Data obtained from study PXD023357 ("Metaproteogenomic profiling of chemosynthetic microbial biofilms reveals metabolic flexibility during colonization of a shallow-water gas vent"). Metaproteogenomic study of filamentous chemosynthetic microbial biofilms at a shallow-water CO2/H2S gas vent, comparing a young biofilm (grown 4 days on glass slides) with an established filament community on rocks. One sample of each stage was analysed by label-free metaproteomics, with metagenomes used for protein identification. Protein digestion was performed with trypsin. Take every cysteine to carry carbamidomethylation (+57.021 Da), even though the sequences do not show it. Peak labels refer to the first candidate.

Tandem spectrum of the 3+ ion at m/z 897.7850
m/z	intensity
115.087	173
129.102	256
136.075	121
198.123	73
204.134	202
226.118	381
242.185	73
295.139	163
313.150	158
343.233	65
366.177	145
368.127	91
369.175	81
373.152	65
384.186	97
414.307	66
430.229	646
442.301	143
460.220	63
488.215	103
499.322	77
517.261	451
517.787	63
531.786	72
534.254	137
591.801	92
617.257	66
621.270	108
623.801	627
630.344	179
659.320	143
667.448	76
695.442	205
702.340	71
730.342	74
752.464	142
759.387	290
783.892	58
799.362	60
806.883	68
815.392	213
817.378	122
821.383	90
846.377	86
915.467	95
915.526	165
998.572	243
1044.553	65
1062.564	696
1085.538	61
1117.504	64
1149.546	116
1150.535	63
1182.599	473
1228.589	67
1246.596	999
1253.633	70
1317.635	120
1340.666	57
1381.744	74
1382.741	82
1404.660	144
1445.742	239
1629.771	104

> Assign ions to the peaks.
129.102 y1-H2O
136.075 Y immonium
198.123 internal-PQ-CO
204.134 y2
226.118 internal-PQ
242.185 b2
295.139 internal-PQS-H2O
313.150 internal-PQS
343.233 b3
368.127 internal-GYM(+15.99)
373.152 internal-M(+15.99)PQ
384.186 internal-PQSA
414.307 a4
430.229 y4
442.301 b4
488.215 internal-PSM(+15.99)GV
499.322 b5
517.261 y5
531.786 b10^2+
591.801 y12-CH4SO^2+
617.257 internal-PSM(+15.99)GVE
623.801 y12^2+
630.344 y6
659.320 y13^2+
667.448 a7
695.442 b7
752.464 b8
759.387 y7
806.883 y16-NH3^2+
815.392 y16^2+
915.526 b9
1044.553 b10-H2O
1062.564 b10
1085.538 y11-CH4SO
1149.546 y11
1182.599 y12-CH4SO
1228.589 y12-H2O
1246.596 y12
1253.633 y13-CH4SO
1317.635 y13
1340.666 y14-CH4SO
1381.744 b14-CH4SO
1382.741 b14-CH4SO isotope
1404.660 y14
1445.742 b14
1629.771 y16

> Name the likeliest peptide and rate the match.
1. KITVGPVGYM(+15.99)PQSAPSM(+15.99)GVELSPEGK, almost certain